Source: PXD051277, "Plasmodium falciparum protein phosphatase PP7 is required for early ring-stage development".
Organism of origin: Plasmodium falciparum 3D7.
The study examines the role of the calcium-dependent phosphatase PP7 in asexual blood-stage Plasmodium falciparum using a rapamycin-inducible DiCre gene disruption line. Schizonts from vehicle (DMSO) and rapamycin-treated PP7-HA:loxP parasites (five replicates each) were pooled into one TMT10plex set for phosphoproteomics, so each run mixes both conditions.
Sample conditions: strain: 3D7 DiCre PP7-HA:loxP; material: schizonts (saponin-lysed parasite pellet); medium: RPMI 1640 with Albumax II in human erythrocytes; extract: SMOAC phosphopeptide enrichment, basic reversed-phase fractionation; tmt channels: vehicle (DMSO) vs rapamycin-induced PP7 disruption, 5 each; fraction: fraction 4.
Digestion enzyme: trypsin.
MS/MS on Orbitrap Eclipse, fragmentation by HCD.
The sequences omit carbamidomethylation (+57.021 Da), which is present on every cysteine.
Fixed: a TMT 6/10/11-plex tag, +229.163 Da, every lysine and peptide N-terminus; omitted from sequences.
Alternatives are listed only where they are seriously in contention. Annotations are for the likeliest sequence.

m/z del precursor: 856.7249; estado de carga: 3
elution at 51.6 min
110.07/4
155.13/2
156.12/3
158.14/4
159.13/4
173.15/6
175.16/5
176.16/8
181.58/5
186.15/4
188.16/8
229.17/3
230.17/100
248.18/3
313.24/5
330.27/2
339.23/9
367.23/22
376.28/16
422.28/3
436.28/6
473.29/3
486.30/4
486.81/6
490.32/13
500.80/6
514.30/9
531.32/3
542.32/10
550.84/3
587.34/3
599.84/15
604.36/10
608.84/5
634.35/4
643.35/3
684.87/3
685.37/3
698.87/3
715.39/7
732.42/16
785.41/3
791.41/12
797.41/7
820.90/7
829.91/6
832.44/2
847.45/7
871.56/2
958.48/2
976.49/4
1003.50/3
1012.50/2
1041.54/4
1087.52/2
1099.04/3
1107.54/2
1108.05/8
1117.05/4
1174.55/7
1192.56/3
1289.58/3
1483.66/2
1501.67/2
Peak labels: 110.07 -> imm H, 230.17 -> whole tag, 339.23 -> a1, 367.23 -> b1, 376.28 -> y1, 436.28 -> b3 2+, 473.29 -> y2-NH3, 486.30 -> a2, 490.32 -> y2, 500.80 -> b4 2+, 514.30 -> b2, 542.32 -> b5-H3PO4 2+, 587.34 -> y3-NH3, 599.84 -> b6-H3PO4 2+, 604.36 -> y3, 715.39 -> y4-NH3, 732.42 -> y4, 847.45 -> y5, 871.56 -> b3, 958.48 -> y6-H2O, 976.49 -> y6, 1087.52 -> y7-H2O, 1174.55 -> y8-H3PO4, 1289.58 -> y9-H3PO4
Potential peptides:
1. HFKET[Phospho]DS[Phospho]EEDQNNK: 99%
Modified residues: phosphorylation on T5 and phosphorylation on S7
Backbone bonds with an ion: 10 of 13
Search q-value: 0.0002
Protein match: Ubiquitin carboxyl-terminal hydrolase 1, putative (PF3D7_0104300, Q8I296)
Residues: 1406-1419
Order not shown by the fragments: T5-E8